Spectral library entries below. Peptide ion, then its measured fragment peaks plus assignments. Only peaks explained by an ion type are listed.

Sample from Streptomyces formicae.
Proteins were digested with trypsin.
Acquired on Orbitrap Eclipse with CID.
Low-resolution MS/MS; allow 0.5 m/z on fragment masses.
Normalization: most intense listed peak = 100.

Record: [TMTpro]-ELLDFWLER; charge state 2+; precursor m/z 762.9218
434.23|10 b_1
547.35|7 b_2
660.40|6 b_3
750.44|100 y_5
775.45|73 b_4
776.40|7 b_4 isotope
865.40|7 y_6
894.48|6 a_5
922.54|17 b_5
978.57|9 y_7
1091.58|14 y_8
1092.61|5 y_8 isotope
1108.56|11 b_6
1221.68|10 b_7
1350.69|17 b_8
Estimated probability: 99%

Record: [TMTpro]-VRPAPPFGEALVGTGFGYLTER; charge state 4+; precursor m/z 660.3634
304.14|17 y_2
405.20|40 y_3
443.29|11 y_7²⁺
518.27|23 y_4
522.33|13 y_9²⁺
542.38|21 b_2-H2O
550.76|13 y_10²⁺
628.56|100 b_9²⁺
663.82|13 b_10²⁺
681.32|27 y_5
682.38|13 y_5 isotope
720.38|87 b_11²⁺
738.35|63 y_6
739.37|36 y_6 isotope
769.92|69 b_12²⁺
798.46|21 b_13²⁺
877.95|28 b_15²⁺
885.46|33 y_7
886.46|17 y_7 isotope
942.43|29 y_8
943.44|13 y_8 isotope
1082.44|32 y_10-H2O
1083.47|20 y_10-H2O isotope
1100.52|19 y_10
Estimated probability: 99%

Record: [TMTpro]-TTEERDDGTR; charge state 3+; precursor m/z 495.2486
175.14|3 y_1
276.12|3 y_2
333.20|27 y_3
360.20|11 y_6²⁺ or y_9³⁺
415.71|8 y_7-H2O²⁺
424.74|100 y_7²⁺
448.16|10 y_4
507.32|3 b_2
518.77|15 b_6²⁺
563.19|5 y_5
576.31|35 b_7²⁺
608.32|2 a_3
636.35|49 b_3
637.35|10 b_3 isotope
655.27|11 b_9²⁺
765.32|3 b_4
Estimated probability: 99%

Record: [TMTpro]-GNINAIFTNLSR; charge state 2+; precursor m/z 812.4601
476.30|24 b_2
561.37|13 a_3
589.42|17 b_3
590.27|21 y_5
703.44|32 b_4
737.42|33 y_6
774.45|38 b_5
803.95|100 precursor-H2O²⁺
850.43|11 y_7
859.54|11 a_6
887.55|53 b_6
921.53|20 y_8
1034.58|32 b_7
1035.61|45 y_9
1135.65|12 b_8
1148.73|23 y_10
1262.67|21 y_11
1362.73|16 b_10
1449.81|22 b_11
Estimated probability: 99%

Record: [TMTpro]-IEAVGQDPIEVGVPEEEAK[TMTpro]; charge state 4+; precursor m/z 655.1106
451.31|82 y_1
452.29|17 y_1 isotope
503.77|100 y_6²⁺
504.30|34 y_2-H2O
522.37|49 y_2
523.29|8 y_2 isotope
553.44|15 y_7²⁺
581.81|29 y_8²⁺
614.25|13 b_9²⁺
618.38|21 b_3
619.33|8 b_3 isotope
631.35|20 y_9²⁺
633.38|8 y_3-H2O
634.34|19 y_3-NH3
678.80|14 b_10²⁺
699.35|8 b_4-H2O
717.43|47 b_4
718.30|8 b_4 isotope
728.36|31 b_11²⁺
756.90|28 b_12²⁺
800.90|33 y_12²⁺
806.90|47 b_13²⁺
858.91|21 y_13²⁺
902.47|10 b_6
950.94|8 y_15²⁺
1006.54|9 y_6
1017.54|29 b_7
1018.38|7 b_7 isotope
Estimated probability: 99%